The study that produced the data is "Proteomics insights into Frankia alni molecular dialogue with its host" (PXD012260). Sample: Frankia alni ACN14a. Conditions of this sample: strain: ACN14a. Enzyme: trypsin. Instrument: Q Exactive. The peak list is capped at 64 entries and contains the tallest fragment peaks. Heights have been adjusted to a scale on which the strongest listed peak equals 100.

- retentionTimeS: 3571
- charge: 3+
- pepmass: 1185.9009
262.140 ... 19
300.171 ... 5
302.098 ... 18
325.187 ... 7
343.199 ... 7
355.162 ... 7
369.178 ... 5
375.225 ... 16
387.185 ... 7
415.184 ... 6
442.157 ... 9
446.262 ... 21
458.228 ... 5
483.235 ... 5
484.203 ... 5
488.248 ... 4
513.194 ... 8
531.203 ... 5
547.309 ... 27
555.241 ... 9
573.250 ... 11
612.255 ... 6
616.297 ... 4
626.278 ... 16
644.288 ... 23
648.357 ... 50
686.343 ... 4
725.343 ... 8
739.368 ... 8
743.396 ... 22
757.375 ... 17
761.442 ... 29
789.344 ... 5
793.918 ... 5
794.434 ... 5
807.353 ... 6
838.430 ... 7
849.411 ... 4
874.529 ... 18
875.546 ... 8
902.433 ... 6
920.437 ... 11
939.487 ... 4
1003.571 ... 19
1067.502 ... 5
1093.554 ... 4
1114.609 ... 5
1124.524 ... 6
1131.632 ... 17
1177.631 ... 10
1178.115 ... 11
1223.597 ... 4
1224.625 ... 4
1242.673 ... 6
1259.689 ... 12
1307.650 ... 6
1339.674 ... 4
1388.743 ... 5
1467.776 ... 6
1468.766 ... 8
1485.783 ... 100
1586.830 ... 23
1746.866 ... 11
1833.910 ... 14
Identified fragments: 262.140 [y2] | 375.225 [y3] | 446.262 [y4] | 547.309 [y5] | 648.357 [y6] | 761.442 [y7] | 874.529 [y8] | 1003.571 [y9] | 1131.632 [y10] | 1259.689 [y11] | 1388.743 [y12] | 1485.783 [y13] | 743.396 [y13++] | 1586.830 [y14] | 793.918 [y14++] | 1746.866 [y15] | 1833.910 [y16] | 302.098 [b3] | 415.184 [b4] | 573.250 [b6] | 644.288 [b7] | 757.375 [b8] | 920.437 [b9] | 1067.502 [b10] | 1124.524 [b11] | 1223.597 [b12] | 1114.609 [y10-NH3] | 1242.673 [y11-NH3] | 1467.776 [y13-H2O] | 1468.766 [y13-NH3] | 484.203 [b5-H2O] | 555.241 [b6-H2O] | 626.278 [b7-H2O] | 739.368 [b8-H2O] | 902.433 [b9-H2O] | 616.297 [a7] | 343.199 [int ISAA] | 355.162 [int PEQ] | 725.343 [int PEQQEL]
Interpretation: ADDISAALYFGVAANDQSC(cam)TPEQQELLTTALDK (confidence 0.99)
Modified residues: carbamidomethylation on C19
Formula: C152H239N39O57S
Precursor error: +2.4 ppm
Share of listed intensity explained: 80%
Bond coverage: 24 of 32
From protein: Carboxymethylenebutenolidase (FRAAL0697, Q0RST8)
Protein positions: 170-202
Taxon: Frankia alni
Observed mass: 3554.681 Da
Residues the ladder does not order: A1-D3, S5-A6, A13-Q17, D32-K33